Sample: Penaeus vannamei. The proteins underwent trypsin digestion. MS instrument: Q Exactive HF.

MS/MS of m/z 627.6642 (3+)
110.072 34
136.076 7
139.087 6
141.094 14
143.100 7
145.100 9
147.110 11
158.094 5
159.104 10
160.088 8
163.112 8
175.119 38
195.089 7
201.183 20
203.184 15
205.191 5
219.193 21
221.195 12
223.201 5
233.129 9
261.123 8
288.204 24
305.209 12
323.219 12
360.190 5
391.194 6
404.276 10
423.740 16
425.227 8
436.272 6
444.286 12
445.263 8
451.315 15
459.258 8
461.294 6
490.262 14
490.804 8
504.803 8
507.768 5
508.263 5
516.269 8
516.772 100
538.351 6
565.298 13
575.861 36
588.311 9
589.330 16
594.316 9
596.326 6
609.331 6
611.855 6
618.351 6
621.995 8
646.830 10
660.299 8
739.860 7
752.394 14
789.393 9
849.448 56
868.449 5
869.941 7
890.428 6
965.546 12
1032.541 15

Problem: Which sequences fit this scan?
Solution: (itraq8)-RPSSNADPYVVSER - 99%

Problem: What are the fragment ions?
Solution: 175.119 y1; 391.194 y3; 490.262 y4; 589.330 y5; 752.394 y6; 849.448 y7; 425.227 y7++; 423.740 b5++; 459.258 b6++; 1032.541 b7; 516.772 b7++; 565.298 b8++; 646.830 b9++; 158.094 y1-NH3; 507.768 b7-H2O++; 508.263 b7-NH3++; 233.129 int PY-CO; 261.123 int PY; 360.190 int PYV; 136.076 immonium Y

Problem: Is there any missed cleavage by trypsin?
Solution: None present.

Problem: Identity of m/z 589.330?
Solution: Peak m/z 589.330 -> y5: the last 5 residues (VVSER), charge 1+.

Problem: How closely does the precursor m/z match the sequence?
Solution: Theoretical m/z = 627.6638, thus error = +0.7 ppm.

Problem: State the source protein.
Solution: Glutamine synthetase (G3M4I6), residues 343 to 356; the same sequence is also encoded elsewhere (other genes: 2).